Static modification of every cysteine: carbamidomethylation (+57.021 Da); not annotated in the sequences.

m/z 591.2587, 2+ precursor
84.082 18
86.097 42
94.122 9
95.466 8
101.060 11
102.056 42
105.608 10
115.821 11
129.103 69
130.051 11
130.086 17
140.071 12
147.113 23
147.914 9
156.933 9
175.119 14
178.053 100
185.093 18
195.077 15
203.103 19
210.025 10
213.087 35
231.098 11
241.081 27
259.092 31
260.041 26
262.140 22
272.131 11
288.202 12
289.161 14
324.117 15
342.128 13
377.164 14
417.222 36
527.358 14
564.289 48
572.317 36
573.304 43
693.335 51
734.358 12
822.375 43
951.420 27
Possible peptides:
  ETEEEFQNR: confident, 99%
Formula: C48H72N14O21
Theoretical neutral mass: 1180.4996 Da
Error: +2.7 ppm
Bond coverage: 7 of 8
From protein: 5'-3' exoribonuclease 1 (XRN1, P22147)
Organism: Saccharomyces cerevisiae
Observed mass: 1180.503 Da
Specificity: one end was not made by the enzyme
Residues whose order the peaks leave open: E1-T2
Marked peaks:
a1: 102.056
y1: 175.119
a2: 203.103
b2-H2O: 213.087
b2: 231.098
y2: 289.161
b3-H2O: 342.128
y3: 417.222
y4: 564.289
y5: 693.335
y6: 822.375
y7: 951.420

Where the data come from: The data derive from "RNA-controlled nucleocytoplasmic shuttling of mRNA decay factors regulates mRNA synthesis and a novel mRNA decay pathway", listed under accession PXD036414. Organism(s): Saccharomyces cerevisiae. The sample: treatment: anti-FLAG pull-down (bait Xrn1-FLAG); extract: SDS-PAGE in-gel tryptic digest. Digested with trypsin. Fragmentation was carried out by HCD, with Q Exactive as the instrument.